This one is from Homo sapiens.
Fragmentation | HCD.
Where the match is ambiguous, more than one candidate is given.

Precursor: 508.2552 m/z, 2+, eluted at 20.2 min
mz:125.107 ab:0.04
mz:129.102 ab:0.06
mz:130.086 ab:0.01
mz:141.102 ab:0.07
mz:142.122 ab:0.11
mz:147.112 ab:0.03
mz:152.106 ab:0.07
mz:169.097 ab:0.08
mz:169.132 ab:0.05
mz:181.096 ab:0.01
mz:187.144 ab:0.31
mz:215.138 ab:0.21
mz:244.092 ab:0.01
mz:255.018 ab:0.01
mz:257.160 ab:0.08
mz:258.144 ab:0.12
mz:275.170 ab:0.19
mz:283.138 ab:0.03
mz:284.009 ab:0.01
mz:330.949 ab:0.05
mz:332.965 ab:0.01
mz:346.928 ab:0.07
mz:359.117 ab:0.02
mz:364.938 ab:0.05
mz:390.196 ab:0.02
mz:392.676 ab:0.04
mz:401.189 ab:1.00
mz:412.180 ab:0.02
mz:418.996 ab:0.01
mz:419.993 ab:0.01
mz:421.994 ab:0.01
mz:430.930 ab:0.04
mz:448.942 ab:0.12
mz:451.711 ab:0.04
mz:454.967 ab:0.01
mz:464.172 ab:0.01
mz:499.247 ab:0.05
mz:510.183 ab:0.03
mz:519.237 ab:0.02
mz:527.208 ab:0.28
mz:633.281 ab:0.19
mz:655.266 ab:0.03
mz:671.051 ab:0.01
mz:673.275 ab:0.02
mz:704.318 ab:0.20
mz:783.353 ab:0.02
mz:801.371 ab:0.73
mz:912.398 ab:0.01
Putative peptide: LTPANEDQK - almost certain
Mods: none; Molecular formula: C42H70N12O17; Calculated monoisotopic mass: 1014.4982 Da; Intensity explained: 83%; Bond coverage: 8 of 8; Protein: 60 kDa heat shock protein, mitochondrial (HSPD1, P10809); Position in protein: 454-462; Organism: Homo sapiens; Residues the ladder does not order: none
Matched peaks: y1-H2O = 129.102 | y1-NH3 = 130.086 | internal PA-CO = 141.102 | y1 = 147.112 | internal PA = 169.097 | a2 = 187.144 | b2 = 215.138 | internal NE = 244.092 | y2-H2O = 257.160 | y2-NH3 = 258.144 | y2 = 275.170 | internal PAN = 283.138 | internal NED = 359.117 | y3 = 390.196 | y7-NH3 2+ = 392.676 | y7 2+ = 401.189 | internal PANE = 412.180 | y8 2+ = 451.711 | precursor-H2O 2+ = 499.247 | y4 = 519.237 | internal PANED = 527.208 | y5 = 633.281 | internal PANEDQ = 655.266 | y6 = 704.318 | y7-H2O = 783.353 | y7 = 801.371